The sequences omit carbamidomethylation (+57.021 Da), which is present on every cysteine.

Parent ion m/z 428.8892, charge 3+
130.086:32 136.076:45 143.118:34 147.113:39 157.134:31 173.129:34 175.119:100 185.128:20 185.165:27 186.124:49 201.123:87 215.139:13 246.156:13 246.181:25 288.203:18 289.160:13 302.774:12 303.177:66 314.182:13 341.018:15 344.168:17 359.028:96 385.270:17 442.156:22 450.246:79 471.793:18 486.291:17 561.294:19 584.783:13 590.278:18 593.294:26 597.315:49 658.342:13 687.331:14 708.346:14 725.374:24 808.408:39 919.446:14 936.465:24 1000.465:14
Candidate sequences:
1. VGKQM(ox)QFFGAR: 0.99
Modifications: oxidation on M5
Formula: C57H89N17O15S
Calculated mass: 1283.6445 Da
Marked peaks:
ion	m/z
y1	175.119
y2	246.156
y3	303.177
internal GKQ	314.182
y4	450.246
y10-CH4SO++	561.294
y10-NH3++	584.783
y10++	593.294
y5	597.315
y6-NH3	708.346
y6	725.374
y7-CH4SO	808.408
y8-CH4SO	936.465
y8	1000.465

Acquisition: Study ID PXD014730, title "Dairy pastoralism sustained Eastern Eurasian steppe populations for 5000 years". Recorded for this sample: organism: Homo sapiens (ancient); material: dental calculus; extract: demineralized, SP3 protein extraction. Proteolytic enzyme: trypsin. Acquired on Q Exactive.